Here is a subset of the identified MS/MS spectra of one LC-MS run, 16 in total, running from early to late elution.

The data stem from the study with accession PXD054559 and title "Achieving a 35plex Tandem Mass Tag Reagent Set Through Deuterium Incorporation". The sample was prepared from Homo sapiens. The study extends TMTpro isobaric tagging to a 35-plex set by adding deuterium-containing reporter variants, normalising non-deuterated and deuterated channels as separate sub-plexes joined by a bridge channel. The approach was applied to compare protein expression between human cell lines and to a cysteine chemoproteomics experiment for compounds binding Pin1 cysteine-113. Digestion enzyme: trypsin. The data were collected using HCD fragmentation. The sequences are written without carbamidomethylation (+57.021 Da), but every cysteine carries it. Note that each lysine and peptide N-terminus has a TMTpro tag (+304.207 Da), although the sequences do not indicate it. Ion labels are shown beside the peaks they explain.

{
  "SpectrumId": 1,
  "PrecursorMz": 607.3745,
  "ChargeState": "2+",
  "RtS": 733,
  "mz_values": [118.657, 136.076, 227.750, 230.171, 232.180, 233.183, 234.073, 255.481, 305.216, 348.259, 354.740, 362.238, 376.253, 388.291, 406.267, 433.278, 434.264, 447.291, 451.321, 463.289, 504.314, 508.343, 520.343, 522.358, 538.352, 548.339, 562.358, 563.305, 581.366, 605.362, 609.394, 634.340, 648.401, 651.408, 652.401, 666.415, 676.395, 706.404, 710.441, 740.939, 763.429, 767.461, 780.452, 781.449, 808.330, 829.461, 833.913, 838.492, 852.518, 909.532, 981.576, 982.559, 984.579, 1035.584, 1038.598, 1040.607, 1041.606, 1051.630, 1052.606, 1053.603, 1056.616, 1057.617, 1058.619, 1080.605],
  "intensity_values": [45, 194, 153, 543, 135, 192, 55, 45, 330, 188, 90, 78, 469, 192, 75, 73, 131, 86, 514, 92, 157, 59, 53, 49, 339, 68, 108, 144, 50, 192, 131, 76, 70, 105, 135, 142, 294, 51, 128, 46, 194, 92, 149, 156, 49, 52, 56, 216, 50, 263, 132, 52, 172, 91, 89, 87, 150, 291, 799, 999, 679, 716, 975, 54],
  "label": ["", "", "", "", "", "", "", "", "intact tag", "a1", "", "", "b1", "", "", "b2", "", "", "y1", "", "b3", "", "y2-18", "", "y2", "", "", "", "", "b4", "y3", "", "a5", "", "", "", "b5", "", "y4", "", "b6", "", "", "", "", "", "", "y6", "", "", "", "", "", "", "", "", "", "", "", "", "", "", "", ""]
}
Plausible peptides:
- AGATASK (prob. 0.99)
Molecular formula: C40[13C]14H94N10[15N]4O16 | Precursor neutral mass: 1212.734 Da

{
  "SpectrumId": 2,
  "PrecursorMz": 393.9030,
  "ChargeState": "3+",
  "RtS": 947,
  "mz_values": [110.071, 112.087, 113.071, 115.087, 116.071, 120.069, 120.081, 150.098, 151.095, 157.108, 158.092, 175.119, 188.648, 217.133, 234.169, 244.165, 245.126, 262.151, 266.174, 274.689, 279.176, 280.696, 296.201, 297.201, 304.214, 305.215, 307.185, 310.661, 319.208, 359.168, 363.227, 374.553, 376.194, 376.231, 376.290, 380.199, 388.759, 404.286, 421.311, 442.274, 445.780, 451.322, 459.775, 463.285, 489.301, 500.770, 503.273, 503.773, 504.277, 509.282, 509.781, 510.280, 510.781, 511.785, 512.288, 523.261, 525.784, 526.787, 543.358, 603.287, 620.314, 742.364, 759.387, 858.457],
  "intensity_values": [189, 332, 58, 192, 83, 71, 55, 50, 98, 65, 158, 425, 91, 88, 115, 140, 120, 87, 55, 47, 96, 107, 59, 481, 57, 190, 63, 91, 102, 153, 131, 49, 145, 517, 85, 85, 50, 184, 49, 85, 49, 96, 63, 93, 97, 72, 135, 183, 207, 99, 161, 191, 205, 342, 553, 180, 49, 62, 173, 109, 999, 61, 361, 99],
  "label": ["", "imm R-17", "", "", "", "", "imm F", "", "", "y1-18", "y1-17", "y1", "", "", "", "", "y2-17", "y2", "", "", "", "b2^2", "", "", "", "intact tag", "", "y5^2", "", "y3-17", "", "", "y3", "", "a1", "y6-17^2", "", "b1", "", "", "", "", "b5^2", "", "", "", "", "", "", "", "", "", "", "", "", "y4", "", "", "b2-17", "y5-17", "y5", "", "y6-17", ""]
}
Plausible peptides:
- VRPFNSR (prob. 0.99)
Molecular formula: C46[13C]7H87N15[15N]2O13 | Precursor neutral mass: 1178.687 Da

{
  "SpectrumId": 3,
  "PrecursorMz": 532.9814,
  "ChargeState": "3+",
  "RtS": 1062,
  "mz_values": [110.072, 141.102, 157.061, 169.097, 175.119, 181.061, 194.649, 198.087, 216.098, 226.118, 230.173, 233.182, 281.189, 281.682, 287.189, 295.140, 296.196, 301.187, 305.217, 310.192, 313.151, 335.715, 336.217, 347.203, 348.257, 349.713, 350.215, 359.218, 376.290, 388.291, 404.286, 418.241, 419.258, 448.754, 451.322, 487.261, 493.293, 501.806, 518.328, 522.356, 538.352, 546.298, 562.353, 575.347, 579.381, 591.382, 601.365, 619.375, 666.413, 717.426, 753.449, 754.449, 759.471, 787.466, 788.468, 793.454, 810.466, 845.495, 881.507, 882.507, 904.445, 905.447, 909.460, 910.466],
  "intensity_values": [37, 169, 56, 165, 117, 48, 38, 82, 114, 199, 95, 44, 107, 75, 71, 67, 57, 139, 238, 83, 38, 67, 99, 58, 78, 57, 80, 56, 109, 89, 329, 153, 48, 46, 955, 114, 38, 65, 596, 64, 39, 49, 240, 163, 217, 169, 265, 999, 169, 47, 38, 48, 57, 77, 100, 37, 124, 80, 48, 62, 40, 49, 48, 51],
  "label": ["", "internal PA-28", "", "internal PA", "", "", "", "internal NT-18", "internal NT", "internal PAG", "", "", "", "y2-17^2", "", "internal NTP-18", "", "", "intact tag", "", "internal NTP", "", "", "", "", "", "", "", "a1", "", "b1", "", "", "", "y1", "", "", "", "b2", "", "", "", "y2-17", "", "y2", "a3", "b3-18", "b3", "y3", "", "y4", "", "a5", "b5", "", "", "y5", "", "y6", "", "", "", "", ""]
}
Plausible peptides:
- VNTPAGSSQK (prob. 0.90)
Molecular formula: C56[13C]14H119N15[15N]4O22 | Precursor neutral mass: 1595.922 Da

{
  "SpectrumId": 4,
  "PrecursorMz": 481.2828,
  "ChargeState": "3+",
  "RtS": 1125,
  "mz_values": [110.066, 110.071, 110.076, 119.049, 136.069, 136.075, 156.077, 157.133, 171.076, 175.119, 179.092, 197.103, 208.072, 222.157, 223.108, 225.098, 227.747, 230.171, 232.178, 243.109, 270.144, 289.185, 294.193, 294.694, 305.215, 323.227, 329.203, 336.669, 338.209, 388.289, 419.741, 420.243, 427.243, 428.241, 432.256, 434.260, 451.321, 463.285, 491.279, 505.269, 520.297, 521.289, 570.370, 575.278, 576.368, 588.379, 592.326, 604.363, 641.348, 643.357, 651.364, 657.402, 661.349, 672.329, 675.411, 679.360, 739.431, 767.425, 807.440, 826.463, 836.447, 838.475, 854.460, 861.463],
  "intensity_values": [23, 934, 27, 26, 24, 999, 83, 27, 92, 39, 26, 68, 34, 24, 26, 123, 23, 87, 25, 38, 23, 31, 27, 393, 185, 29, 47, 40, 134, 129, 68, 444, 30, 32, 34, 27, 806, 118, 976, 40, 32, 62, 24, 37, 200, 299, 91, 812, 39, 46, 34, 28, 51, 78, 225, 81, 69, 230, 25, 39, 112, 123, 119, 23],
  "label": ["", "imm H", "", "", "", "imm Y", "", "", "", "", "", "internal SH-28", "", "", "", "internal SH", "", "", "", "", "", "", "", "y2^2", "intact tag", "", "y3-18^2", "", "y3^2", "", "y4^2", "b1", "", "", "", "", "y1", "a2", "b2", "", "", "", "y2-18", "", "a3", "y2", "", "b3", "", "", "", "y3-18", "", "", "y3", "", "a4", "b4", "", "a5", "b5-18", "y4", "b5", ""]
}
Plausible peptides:
- DAIYSHK (prob. 0.99)
Molecular formula: C53[13C]14H106N12[15N]4O18 | Precursor neutral mass: 1440.827 Da

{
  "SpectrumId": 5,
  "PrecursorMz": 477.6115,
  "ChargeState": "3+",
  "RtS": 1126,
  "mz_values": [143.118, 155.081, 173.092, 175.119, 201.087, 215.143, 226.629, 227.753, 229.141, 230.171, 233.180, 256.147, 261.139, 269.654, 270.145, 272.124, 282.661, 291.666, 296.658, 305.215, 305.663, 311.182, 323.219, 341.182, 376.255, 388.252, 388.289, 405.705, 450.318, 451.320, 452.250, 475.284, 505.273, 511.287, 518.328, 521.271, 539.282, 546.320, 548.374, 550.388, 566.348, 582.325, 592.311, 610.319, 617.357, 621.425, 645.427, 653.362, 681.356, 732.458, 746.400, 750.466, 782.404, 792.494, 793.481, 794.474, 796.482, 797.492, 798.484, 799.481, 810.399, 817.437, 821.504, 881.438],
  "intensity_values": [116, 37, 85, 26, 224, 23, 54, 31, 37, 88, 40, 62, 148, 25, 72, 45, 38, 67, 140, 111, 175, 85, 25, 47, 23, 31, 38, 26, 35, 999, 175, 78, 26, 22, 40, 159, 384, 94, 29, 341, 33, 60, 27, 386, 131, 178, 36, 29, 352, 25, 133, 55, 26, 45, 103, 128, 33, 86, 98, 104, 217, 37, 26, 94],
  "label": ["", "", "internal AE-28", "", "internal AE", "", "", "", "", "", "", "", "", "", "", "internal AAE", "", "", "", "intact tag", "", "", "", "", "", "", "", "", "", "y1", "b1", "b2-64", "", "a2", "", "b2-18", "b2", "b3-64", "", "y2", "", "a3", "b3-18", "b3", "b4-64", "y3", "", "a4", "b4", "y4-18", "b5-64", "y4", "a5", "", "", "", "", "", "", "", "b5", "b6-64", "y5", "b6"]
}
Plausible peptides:
- M(ox)SAAEAVK (prob. 0.99)
Molecular formula: C49[13C]14H109N11[15N]4O19S | Precursor neutral mass: 1429.813 Da

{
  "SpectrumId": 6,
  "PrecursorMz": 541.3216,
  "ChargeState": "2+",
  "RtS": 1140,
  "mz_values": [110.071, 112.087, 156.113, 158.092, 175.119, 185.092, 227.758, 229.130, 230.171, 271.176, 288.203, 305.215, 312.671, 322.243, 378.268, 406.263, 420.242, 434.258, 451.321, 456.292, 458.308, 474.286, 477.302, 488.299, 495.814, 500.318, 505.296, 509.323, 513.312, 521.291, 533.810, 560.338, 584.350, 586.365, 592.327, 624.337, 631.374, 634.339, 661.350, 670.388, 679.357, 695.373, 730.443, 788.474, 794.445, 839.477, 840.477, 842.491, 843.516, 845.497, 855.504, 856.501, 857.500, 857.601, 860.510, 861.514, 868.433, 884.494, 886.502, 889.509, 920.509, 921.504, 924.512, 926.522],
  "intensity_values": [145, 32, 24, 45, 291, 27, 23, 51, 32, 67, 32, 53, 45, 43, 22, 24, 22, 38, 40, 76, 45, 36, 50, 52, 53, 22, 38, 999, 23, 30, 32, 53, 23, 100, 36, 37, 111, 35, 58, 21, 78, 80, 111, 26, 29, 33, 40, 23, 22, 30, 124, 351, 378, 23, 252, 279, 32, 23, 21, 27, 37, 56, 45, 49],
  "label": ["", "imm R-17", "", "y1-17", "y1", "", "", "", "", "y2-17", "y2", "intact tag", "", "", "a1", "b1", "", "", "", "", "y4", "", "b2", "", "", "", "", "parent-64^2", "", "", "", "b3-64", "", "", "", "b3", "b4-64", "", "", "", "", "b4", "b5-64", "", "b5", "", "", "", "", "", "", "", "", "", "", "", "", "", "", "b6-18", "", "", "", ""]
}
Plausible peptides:
- TAM(ox)AVLR (prob. 0.90)
Molecular formula: C40[13C]7H85N11[15N]2O13S | Precursor neutral mass: 1080.629 Da

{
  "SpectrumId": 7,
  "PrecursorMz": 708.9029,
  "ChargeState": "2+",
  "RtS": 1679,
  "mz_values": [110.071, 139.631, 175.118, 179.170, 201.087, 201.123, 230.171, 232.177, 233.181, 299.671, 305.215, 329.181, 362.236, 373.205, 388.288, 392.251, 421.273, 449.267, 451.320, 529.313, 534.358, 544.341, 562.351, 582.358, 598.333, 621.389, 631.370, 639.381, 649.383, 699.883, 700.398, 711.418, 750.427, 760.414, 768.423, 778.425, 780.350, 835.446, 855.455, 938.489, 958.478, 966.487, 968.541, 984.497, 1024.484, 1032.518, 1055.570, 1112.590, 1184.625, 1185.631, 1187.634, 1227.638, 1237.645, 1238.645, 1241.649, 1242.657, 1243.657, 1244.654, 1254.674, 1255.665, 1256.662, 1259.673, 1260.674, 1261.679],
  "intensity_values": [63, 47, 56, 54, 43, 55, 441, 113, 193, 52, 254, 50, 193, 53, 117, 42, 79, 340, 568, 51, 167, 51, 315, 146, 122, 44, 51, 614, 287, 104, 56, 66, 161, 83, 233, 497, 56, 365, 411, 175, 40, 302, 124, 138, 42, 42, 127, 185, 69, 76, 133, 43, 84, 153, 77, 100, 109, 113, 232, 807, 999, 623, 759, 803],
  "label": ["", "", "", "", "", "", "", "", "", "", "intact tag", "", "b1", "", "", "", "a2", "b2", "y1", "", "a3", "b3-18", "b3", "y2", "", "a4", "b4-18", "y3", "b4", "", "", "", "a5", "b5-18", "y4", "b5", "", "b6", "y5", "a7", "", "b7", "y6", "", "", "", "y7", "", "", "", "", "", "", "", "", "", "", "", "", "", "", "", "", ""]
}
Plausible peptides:
- GSLSEGMK (prob. 0.99)
Molecular formula: C48[13C]14H107N11[15N]4O19S | Precursor neutral mass: 1415.791 Da

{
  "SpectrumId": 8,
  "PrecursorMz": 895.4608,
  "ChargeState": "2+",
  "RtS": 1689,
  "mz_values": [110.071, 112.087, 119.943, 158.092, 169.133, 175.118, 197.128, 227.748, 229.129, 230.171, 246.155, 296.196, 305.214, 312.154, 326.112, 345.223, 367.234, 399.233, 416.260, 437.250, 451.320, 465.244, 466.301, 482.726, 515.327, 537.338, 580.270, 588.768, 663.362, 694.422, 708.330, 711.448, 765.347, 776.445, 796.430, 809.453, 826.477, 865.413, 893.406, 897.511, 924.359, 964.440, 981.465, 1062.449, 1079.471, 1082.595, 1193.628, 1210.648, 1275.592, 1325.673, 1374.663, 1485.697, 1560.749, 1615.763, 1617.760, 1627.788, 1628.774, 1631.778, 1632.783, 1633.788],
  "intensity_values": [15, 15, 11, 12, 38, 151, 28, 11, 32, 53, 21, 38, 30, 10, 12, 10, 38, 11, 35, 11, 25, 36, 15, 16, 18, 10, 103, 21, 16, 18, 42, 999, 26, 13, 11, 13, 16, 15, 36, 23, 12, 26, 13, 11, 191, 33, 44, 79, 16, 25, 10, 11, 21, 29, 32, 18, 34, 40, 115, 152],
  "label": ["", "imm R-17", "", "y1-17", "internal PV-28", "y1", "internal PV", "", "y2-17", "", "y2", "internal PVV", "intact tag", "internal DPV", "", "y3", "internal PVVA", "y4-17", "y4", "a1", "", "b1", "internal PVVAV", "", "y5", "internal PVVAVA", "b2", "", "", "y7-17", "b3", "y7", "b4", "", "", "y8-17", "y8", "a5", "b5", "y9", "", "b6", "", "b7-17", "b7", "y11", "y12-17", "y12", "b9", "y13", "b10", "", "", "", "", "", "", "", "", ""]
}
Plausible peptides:
- CDQGQADPVVAVAR (prob. 0.99)
Molecular formula: C68[13C]7H125N21[15N]2O25S | Precursor neutral mass: 1788.907 Da

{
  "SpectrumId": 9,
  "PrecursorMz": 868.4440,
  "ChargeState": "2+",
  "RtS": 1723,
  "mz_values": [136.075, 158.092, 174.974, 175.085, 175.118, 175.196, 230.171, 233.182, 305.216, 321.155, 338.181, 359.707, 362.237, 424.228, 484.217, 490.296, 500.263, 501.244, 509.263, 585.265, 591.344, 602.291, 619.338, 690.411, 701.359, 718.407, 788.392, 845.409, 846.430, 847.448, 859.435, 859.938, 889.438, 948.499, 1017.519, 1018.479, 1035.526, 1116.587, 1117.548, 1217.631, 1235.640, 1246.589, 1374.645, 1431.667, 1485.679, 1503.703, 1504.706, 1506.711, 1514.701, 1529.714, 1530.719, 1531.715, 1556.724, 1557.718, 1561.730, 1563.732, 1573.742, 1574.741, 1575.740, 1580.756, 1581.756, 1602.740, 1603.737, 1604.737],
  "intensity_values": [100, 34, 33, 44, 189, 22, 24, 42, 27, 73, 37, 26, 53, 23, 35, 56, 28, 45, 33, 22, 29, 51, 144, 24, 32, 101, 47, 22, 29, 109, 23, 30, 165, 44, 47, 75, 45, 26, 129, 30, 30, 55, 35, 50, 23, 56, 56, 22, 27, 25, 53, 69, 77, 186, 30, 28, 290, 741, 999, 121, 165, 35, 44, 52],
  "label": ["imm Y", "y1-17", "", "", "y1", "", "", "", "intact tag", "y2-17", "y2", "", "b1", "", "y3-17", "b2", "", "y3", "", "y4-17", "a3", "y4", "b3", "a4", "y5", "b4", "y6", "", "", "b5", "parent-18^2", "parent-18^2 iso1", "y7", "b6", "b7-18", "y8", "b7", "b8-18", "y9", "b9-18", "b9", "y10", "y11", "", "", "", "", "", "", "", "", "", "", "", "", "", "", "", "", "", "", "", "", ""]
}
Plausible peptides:
- GQEVETSVTYYR (prob. 0.99)
Molecular formula: C70[13C]7H119N17[15N]2O26 | Precursor neutral mass: 1734.873 Da

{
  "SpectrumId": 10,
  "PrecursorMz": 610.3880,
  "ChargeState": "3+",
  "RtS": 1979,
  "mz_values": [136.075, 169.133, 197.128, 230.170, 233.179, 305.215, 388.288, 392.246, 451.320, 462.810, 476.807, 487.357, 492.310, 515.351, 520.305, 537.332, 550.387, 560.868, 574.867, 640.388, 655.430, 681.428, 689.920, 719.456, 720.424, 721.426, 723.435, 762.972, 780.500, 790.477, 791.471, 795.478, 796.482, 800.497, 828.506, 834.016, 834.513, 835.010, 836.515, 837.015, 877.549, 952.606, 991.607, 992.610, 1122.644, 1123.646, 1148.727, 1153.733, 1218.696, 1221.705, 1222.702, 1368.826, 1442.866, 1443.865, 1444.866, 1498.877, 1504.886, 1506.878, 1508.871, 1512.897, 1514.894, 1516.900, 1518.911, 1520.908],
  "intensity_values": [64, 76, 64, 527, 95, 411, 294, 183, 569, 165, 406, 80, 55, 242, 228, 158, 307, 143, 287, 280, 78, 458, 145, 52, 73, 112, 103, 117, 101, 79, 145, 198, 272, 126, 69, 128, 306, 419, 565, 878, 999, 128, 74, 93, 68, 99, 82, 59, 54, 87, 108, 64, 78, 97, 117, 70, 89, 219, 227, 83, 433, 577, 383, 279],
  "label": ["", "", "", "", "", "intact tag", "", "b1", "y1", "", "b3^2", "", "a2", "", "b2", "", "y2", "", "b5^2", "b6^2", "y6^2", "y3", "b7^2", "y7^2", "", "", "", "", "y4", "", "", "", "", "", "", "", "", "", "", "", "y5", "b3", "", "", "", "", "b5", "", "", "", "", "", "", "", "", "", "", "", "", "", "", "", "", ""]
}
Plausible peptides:
- SQKPVMVK (prob. 0.99)
Molecular formula: C64[13C]21H148N14[15N]6O20S | Precursor neutral mass: 1828.142 Da

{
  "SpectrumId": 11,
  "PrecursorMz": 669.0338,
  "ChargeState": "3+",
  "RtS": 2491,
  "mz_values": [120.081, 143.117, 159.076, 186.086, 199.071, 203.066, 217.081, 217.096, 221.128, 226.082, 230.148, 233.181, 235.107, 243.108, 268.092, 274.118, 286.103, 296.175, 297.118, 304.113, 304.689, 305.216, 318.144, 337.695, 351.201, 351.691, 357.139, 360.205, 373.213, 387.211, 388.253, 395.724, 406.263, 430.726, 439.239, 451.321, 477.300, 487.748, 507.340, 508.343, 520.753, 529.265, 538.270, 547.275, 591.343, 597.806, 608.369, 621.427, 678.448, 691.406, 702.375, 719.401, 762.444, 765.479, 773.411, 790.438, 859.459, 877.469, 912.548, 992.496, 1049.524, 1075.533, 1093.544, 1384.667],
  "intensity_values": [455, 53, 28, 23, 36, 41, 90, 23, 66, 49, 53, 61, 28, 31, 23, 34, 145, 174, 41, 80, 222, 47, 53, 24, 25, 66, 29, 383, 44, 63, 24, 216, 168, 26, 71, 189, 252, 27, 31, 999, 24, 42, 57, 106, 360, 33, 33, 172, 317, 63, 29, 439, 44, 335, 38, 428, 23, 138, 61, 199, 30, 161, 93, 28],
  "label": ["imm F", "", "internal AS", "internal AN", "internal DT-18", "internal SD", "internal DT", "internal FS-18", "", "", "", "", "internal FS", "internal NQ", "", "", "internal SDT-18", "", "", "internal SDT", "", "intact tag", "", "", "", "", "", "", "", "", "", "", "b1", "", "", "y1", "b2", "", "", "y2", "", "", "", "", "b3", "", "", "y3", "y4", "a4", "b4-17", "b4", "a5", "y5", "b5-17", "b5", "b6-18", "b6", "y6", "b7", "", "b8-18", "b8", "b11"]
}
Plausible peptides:
- TANQASDTFSGIGK (prob. 0.99)
Molecular formula: C74[13C]14H143N19[15N]4O29 | Precursor neutral mass: 2004.080 Da

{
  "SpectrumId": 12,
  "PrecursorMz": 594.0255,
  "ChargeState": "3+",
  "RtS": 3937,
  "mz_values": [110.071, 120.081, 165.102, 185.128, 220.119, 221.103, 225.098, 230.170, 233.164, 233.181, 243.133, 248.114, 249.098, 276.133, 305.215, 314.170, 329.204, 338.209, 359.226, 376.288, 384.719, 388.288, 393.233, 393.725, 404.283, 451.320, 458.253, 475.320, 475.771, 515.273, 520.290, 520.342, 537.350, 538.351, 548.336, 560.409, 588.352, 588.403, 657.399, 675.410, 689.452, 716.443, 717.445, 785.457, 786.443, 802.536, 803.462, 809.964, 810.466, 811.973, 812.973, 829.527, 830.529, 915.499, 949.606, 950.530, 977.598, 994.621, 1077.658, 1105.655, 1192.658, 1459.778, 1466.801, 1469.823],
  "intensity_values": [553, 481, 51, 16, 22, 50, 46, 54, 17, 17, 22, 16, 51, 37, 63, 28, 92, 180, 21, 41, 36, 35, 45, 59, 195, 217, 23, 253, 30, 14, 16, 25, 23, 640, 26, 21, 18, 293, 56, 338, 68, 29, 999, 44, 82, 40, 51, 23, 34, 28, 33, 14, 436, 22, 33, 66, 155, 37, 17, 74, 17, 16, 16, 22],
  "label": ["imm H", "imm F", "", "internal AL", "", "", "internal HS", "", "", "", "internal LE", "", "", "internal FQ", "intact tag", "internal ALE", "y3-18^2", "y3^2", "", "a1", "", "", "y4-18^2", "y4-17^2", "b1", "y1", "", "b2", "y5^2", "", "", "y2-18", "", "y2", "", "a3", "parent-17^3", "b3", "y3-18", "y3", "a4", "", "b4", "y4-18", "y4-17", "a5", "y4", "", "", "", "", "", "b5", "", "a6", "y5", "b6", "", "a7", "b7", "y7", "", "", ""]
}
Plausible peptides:
- VALEIFQHSK (prob. 0.99)
Molecular formula: C70[13C]14H136N16[15N]4O21 | Precursor neutral mass: 1779.055 Da

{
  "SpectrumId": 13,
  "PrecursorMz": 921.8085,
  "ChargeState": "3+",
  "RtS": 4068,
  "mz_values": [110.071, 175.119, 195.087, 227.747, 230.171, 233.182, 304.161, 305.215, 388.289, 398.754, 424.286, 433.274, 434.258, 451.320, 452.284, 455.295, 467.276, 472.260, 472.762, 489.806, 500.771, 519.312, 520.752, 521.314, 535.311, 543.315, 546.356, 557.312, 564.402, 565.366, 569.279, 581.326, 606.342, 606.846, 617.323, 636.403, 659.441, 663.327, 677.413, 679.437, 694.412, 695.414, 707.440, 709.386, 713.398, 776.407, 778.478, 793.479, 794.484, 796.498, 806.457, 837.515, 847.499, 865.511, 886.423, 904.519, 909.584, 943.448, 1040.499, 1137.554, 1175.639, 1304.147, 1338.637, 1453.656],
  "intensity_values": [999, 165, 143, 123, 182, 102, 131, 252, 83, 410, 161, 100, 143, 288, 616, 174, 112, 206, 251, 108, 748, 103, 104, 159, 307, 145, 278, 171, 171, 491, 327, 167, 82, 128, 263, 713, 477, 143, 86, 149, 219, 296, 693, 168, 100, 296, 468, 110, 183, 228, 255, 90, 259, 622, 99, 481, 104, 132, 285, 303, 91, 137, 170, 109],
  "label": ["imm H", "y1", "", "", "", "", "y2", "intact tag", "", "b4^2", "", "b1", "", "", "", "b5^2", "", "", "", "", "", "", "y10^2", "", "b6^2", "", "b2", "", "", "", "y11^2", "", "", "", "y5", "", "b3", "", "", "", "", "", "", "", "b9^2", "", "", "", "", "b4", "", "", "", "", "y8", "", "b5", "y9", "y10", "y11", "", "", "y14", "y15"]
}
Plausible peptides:
- QLLHLCLQDGGSPPGPGDLAEER (prob. 0.99)
Molecular formula: C112[13C]7H192N32[15N]2O39S | Precursor neutral mass: 2762.404 Da

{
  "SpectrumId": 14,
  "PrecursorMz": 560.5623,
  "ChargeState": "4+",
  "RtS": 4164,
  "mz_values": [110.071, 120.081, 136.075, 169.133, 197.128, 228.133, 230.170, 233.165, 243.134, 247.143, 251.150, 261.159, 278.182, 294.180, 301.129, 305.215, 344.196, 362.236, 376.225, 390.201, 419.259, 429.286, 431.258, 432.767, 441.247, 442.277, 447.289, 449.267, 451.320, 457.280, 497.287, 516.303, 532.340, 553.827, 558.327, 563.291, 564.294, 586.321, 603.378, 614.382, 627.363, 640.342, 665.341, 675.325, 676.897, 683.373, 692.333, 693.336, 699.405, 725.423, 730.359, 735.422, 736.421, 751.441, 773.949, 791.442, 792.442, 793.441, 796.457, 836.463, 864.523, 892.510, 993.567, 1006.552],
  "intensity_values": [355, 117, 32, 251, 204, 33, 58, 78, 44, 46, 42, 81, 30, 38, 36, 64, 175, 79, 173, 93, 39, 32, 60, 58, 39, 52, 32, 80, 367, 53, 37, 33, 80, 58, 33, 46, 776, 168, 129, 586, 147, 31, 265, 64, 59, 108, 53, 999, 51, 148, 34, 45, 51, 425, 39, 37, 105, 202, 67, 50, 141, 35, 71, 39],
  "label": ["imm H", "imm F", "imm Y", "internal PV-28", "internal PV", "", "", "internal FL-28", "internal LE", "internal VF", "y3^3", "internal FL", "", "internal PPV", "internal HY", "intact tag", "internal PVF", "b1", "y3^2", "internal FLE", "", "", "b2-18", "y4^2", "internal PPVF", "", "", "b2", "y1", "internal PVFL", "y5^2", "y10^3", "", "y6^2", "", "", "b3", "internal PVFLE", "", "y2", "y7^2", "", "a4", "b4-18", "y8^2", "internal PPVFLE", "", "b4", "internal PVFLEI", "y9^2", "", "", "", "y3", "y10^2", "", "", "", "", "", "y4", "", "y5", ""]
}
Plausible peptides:
- GSDEPPVFLEIHYK (prob. 0.99)
Molecular formula: C92[13C]14H161N19[15N]4O29 | Precursor neutral mass: 2238.220 Da

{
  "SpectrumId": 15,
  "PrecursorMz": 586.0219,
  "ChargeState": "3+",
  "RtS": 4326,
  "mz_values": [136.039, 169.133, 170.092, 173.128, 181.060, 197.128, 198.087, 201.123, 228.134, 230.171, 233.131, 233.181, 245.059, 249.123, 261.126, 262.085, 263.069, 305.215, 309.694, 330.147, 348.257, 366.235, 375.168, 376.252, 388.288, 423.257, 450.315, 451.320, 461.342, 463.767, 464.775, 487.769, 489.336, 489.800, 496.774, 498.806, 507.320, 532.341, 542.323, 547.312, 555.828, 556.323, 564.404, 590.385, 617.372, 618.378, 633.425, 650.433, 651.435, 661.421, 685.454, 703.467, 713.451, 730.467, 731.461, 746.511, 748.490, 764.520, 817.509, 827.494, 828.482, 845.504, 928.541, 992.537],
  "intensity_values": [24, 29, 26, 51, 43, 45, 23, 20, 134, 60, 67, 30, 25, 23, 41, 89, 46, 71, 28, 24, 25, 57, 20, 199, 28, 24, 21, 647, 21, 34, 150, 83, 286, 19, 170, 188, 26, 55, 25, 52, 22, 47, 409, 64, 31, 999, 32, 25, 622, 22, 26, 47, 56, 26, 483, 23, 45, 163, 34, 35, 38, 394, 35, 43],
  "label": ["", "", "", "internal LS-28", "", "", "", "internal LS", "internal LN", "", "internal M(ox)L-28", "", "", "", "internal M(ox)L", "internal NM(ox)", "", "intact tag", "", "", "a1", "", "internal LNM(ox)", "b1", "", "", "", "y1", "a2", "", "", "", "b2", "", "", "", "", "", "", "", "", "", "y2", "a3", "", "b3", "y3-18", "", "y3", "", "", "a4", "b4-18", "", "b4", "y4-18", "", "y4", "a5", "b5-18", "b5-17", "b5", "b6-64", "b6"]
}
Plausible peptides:
- ALELNM(ox)LSLK (prob. 0.99)
Molecular formula: C66[13C]14H140N14[15N]4O22S | Precursor neutral mass: 1755.044 Da

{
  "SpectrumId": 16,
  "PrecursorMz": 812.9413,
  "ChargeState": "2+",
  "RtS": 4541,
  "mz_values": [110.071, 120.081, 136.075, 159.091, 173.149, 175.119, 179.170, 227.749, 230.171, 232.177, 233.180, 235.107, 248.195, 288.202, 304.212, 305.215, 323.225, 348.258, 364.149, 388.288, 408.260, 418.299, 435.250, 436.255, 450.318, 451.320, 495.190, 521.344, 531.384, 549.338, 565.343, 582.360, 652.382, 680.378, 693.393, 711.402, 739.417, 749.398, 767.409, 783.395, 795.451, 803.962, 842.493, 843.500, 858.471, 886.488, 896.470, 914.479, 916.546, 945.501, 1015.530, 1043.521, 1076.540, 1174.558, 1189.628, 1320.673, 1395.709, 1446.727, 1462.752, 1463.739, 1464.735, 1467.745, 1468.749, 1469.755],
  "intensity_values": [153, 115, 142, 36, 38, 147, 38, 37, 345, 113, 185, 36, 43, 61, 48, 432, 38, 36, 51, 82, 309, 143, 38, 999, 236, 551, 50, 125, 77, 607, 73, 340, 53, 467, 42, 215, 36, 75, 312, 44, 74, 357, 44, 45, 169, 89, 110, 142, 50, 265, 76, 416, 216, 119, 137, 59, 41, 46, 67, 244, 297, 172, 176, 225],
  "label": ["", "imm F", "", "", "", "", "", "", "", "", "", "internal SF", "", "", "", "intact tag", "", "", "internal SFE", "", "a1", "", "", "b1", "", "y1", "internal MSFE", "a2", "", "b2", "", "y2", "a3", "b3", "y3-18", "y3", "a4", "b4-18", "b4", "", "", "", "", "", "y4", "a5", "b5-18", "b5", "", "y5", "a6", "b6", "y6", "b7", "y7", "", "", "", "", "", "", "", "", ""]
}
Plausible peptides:
- MIMSFEMK (prob. 0.99)
Molecular formula: C60[13C]14H123N11[15N]4O18S3 | Precursor neutral mass: 1623.868 Da